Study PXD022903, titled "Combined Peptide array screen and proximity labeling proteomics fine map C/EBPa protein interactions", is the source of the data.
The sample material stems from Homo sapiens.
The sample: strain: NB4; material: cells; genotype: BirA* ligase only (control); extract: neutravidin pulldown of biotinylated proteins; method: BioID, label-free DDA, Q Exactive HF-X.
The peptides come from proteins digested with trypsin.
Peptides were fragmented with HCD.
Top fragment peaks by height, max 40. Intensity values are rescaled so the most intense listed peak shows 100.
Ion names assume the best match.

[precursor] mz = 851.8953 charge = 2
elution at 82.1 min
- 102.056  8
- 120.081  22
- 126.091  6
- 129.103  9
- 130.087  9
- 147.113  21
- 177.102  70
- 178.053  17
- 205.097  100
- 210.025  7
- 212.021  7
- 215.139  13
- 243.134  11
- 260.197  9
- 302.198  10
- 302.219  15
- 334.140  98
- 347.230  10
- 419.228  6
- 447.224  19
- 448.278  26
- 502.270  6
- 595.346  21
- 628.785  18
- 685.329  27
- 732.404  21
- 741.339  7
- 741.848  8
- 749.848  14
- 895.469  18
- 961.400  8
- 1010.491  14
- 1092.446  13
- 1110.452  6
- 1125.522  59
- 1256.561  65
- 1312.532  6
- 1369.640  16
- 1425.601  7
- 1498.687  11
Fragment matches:
y(1)	147.113
y(2)	260.197
y(3)	347.230
y(4)	448.278
y(5)	595.346
y(6)	732.404
y(7)	895.469
y(8)	1010.491
y(9)	1125.522
y(10)	1256.561
y(10)^2+	628.785
y(11)	1369.640
y(11)^2+	685.329
y(12)	1498.687
y(12)^2+	749.848
b(2)	205.097
b(3)	334.140
b(4)	447.224
y(1)-H2O	129.103
y(1)-NH3	130.087
y(12)-NH3^2+	741.339
a(2)	177.102
a(4)	419.228
internal EL-CO	215.139
internal EL	243.134
Imm-E	102.056
Imm-F	120.081
Possible peptides:
- GFELMDDYHFTSIK: 0.99
Modifications: none
Theoretical neutral mass: 1701.7709 Da
Error: +3.0 ppm
Matched intensity: 86%
Backbone bonds with an ion: 12 of 13
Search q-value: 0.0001
From protein: Myeloid cell nuclear differentiation antigen (MNDA, P41218)
Protein positions: 13-26
Precursor neutral mass: 1701.776 Da